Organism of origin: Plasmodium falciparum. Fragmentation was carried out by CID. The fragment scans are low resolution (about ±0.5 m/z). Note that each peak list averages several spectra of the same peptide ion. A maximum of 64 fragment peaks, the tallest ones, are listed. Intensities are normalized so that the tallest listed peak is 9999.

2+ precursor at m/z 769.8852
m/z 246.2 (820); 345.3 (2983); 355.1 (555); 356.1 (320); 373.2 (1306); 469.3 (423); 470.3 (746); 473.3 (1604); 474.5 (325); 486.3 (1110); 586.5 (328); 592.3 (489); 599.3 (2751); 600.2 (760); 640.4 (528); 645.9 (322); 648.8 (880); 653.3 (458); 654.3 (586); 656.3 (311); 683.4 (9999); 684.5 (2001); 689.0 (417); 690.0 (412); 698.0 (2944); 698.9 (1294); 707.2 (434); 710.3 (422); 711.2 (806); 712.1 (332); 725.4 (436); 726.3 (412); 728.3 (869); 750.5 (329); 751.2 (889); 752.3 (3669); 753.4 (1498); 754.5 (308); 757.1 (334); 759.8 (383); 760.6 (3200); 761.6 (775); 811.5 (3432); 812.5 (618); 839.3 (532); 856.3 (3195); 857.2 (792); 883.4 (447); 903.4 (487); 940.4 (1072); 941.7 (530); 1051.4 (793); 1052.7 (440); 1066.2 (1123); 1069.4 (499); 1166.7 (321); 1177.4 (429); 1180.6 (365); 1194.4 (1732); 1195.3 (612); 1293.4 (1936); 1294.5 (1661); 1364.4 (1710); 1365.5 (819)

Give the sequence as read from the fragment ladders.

The precursor is at m/z 769.8852, its charge is 2+, and its neutral mass is 1537.756 Da.

We read the y series from the C-terminus, starting from water plus a proton (19.018):
y2 246.2: +227.2 = a gap, perhaps A + R, or K/Q + V, or L/I + N
y3 345.3: +99.1 = V
y4 473.3: +128.0 = K/Q
y5 586.5: +113.2 = L/I
y6 683.4: +96.9 = P
y7 811.5: +128.1 = K/Q
y8 940.4: +128.9 = E
y9 1069.4: +129.0 = E
Delta mass, final y ion to intact peptide (MH+): 469.4 = a gap (residues unknown)

Beginning at a proton (1.007), read the b ions from the N-terminus:
b? 470.3: +469.3 = a gap (residues unknown)
b? 599.3: +129.0 = E
b? 728.3: +129.0 = E
b? 856.3: +128.0 = K/Q
b? 1066.2: +209.9 = a gap, perhaps L/I + P
b? 1194.4: +128.2 = K/Q
b? 1293.4: +99.0 = V
b? 1364.4: +71.0 = A
Spacing between the final b ion and MH+ minus water: 156.4 = R

Result: <469.3>EE(K/Q)PL(K/Q)VAR, incomplete where a mass is shown. L is written for L/I.

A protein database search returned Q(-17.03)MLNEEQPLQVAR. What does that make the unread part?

Q(-17.03)MLN accounts for the 469.3 gap (calc. 469.200).
Calculated mass 1537.756 Da; observed 1537.756 Da.

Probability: 99%
Fragment matches:
y2: 246.2
y3: 345.3
y4: 473.3
y5: 586.5
y6: 683.4
y7: 811.5
y8: 940.4
y9: 1069.4
y10++: 592.3
y11++: 648.8
b4: 470.3
b5: 599.3
b6: 728.3
b7: 856.3
b9: 1066.2
b10: 1194.4
b11: 1293.4
b12: 1364.4
y9-H2O: 1051.4
b6-H2O: 710.3
b6-NH3: 711.2
b7-NH3: 839.3
b10-NH3: 1177.4
precursor-H2O++: 760.6
y4 M+1: 474.5
b5 M+1: 600.2
y6 M+1: 684.5
b6-NH3 M+1: 712.1
y7 M+1: 812.5
b7 M+1: 857.2
b10 M+1: 1195.3
b11 M+1: 1294.5
b12 M+1: 1365.5